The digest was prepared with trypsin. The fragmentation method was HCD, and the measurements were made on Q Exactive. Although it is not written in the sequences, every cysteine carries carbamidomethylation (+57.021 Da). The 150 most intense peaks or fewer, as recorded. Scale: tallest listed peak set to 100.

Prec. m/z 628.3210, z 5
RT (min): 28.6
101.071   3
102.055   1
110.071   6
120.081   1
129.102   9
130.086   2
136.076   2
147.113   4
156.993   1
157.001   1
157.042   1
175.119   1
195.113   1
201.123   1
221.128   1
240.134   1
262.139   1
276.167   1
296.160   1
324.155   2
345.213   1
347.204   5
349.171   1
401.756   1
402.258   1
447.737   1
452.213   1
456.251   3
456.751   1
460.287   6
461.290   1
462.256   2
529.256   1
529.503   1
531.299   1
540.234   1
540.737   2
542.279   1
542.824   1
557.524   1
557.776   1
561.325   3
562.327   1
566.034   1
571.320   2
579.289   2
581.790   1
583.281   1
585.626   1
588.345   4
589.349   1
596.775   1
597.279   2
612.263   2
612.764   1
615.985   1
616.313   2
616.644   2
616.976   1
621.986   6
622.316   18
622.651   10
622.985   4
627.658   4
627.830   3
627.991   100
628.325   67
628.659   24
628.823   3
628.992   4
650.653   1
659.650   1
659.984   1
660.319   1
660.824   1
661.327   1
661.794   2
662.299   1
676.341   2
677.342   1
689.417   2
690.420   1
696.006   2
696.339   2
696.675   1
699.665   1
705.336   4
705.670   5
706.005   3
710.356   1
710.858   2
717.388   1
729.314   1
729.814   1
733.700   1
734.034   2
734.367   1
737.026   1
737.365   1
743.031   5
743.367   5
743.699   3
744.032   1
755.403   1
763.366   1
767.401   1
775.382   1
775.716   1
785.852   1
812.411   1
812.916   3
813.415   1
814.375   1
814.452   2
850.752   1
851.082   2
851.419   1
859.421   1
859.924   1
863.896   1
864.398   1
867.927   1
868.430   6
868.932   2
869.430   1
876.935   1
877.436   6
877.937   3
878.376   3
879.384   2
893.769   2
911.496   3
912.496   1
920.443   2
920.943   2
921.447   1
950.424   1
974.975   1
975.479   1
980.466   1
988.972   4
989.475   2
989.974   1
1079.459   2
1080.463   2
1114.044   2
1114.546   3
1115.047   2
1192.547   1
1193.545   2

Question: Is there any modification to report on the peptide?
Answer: None to report.

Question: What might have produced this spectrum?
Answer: EGRGCGPEKDHVYLQLHHLPPEQLATR
Estimated probability: 0.99

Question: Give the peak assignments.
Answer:
- imm. Q, 101.07
- a1, 102.06
- imm. H, 110.07
- imm. Y, 136.08
- y1, 175.12
- y2, 276.17
- internal PPE, 324.16
- y3, 347.20
- y8-NH3(2+), 447.74
- internal PPEQ, 452.21
- y8(2+), 456.25
- y8(2+) isotope, 456.75
- y4, 460.29
- y4 isotope, 461.29
- y5-NH3, 571.32
- y5, 588.35
- y5 isotope, 589.35
- b11(2+), 612.26
- b11(2+) isotope, 612.76
- b17(3+), 659.65
- b17(3+) isotope, 659.98
- b17(3+) 2nd isotope, 660.32
- b12(2+), 661.79
- b12(2+) isotope, 662.30
- b18(3+), 705.34
- b18(3+) isotope, 705.67
- b18(3+) 2nd isotope, 706.01
- y6, 717.39
- b19(3+), 743.03
- b19(3+) isotope, 743.37
- b19(3+) 2nd isotope, 743.70
- b19(3+) 3rd isotope, 744.03
- b20(3+), 775.38
- b20(3+) isotope, 775.72
- b22(3+), 850.75
- b22(3+) isotope, 851.08
- b22(3+) 2nd isotope, 851.42
- b15(2+), 863.90
- b15(2+) isotope, 864.40
- y8, 911.50
- y8 isotope, 912.50
- b16(2+), 920.44
- b16(2+) isotope, 920.94
- b16(2+) 2nd isotope, 921.45
- b17-NH3(2+), 980.47
- b17(2+), 988.97
- b17(2+) isotope, 989.48
- b17(2+) 2nd isotope, 989.97
- b19(2+), 1114.04
- b19(2+) isotope, 1114.55
- b19(2+) 2nd isotope, 1115.05

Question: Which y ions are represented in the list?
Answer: y1, y2, y3, y4, y5, y6 and y8.

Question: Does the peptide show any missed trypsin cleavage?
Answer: Number missed: 2, directly after R3 and K9.

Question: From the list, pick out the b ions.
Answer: b11, b12, b15, b16, b17, b18, b19, b20 and b22.